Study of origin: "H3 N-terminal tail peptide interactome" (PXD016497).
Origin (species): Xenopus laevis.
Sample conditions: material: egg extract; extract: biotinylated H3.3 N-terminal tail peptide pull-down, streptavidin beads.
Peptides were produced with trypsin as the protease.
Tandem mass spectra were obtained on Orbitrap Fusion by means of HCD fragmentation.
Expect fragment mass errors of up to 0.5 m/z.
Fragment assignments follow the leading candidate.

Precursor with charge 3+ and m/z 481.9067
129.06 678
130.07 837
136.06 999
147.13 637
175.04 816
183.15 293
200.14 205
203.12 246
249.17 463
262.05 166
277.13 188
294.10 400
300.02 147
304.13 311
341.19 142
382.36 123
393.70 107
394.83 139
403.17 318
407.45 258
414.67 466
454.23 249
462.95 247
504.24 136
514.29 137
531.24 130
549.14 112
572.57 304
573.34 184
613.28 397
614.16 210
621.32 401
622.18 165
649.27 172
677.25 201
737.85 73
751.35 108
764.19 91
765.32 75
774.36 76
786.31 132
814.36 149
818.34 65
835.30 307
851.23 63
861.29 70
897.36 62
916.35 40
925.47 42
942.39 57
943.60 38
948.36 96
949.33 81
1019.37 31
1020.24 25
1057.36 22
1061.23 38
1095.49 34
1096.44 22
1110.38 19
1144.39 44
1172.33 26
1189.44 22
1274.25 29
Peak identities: 147.13 y1 | 294.10 y2 | 407.45 y3 | 549.14 y5 | 677.25 y7 | 814.36 y8 | 942.39 y9 | 1057.36 y10 | 1144.39 y11 | 572.57 y11++ | 382.36 y11+++ | 621.32 y12++ | 414.67 y12+++ | 203.12 b2 | 300.02 b3 | 649.27 b13++ | 129.06 y1-H2O | 277.13 y2-NH3 | 531.24 y5-H2O | 925.47 y9-NH3 | 613.28 b6-NH3 | 948.36 b10-H2O | 1019.37 b11-H2O | 175.04 a2 | 614.16 b6-NH3 iso1 | 1020.24 b11-H2O iso1
Top hit: MAPSDQHGAAAIFK
How sure: confident
Formula: C63H98N18O19S | Monoisotopic mass: 1442.6976 Da | Explained intensity: 49% | Precursor neutral mass: 1442.698 Da